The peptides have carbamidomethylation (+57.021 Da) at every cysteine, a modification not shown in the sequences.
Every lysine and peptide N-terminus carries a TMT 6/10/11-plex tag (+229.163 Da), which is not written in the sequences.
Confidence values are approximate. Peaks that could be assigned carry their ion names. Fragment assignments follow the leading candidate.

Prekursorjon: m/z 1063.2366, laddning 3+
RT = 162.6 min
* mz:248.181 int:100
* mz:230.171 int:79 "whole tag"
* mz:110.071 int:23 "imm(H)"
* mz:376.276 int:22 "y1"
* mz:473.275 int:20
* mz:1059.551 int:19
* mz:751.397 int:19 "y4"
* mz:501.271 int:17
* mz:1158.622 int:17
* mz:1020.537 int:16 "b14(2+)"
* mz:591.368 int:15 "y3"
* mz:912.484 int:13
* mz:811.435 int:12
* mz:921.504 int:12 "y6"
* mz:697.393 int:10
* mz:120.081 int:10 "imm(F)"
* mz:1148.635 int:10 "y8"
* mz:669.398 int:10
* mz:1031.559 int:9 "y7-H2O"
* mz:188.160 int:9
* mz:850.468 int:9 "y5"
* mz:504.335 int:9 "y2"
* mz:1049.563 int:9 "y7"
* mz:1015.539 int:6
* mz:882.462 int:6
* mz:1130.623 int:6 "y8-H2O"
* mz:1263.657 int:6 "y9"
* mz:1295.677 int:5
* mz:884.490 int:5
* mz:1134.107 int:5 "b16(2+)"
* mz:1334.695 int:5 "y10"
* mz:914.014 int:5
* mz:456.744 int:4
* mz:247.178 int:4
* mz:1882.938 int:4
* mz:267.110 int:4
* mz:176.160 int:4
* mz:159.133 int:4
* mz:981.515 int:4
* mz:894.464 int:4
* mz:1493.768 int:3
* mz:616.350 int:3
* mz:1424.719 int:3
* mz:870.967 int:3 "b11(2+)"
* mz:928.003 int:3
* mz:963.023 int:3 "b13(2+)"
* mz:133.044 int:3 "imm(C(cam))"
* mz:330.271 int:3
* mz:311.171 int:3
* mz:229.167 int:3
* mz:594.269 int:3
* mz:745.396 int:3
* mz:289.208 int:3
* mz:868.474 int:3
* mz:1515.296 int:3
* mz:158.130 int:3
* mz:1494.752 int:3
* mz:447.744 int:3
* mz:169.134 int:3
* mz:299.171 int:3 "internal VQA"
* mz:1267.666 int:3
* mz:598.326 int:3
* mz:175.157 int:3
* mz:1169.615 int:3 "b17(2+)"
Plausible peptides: {"CKPVN[-17.0265]TFVHESLADVQAVCSQK": 0.60}

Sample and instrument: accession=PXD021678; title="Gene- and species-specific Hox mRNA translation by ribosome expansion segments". The sample derives from Mus musculus. Sample details: strain: C3H/10T1/2; material: cell lysate; extract: 4xS1m aptamer RNA pulldown, RNase A eluate. The proteins underwent trypsin digestion. Fragmentation by HCD; spectra measured on LTQ Orbitrap Elite.